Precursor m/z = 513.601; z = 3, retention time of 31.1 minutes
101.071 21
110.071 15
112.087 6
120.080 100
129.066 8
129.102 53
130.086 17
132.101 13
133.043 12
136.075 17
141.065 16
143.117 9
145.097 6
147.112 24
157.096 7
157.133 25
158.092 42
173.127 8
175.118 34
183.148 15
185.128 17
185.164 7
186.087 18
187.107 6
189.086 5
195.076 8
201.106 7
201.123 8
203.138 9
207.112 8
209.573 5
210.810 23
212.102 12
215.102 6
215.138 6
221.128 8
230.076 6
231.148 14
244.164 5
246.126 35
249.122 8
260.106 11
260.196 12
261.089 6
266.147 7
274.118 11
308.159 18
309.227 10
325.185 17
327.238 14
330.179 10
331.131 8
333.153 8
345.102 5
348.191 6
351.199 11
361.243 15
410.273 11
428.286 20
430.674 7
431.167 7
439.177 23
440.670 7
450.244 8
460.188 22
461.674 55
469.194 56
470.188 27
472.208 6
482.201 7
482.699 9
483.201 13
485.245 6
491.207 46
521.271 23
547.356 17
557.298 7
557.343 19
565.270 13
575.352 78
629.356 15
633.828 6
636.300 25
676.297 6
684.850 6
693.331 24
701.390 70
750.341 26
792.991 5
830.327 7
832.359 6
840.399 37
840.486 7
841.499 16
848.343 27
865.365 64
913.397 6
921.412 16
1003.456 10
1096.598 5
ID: KVVTFVDNDC[+57.0215]TLK (prob. 99%)
PTMs: carbamidomethylation on C10
Calculated monoisotopic mass: 1537.7810 Da
Share of listed intensity explained: 34%
Bond coverage: 10 of 12
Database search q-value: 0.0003
Source protein: UPF0577 protein KIAA1324-like (LOC116295656, A0A6P8HVN7)
Position in protein: 44-56
Precursor neutral mass: 1537.781 Da
Labelled peaks: 120.08 is immonium F, 575.35 is b5, 865.37 is y7, 129.10 is y1-18, 848.34 is y7-17, 750.34 is y6, 636.30 is y5, 147.11 is y1, 521.27 is y4, 428.29 is b4, 557.34 is b5-18, 547.36 is a5, 130.09 is y1-17, 361.24 is y3, 327.24 is b3, 133.04 is immonium C(cam), 260.20 is y2, 410.27 is b4-18, 330.18 is internal VTF-18, 309.23 is b3-18, 348.19 is internal VTF, 345.10 is internal DND

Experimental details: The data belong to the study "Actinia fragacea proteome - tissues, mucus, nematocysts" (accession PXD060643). Taxon: Actinia fragacea. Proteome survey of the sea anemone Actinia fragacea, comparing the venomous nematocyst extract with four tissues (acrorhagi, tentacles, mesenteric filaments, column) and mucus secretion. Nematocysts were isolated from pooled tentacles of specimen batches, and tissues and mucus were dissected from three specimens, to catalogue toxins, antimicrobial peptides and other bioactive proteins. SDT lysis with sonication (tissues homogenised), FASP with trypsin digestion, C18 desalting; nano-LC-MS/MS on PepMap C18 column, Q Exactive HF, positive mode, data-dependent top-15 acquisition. The sample: extract: SDT buffer protein extract, trypsin digest. Proteolysis: trypsin. The instrument was Q Exactive HF.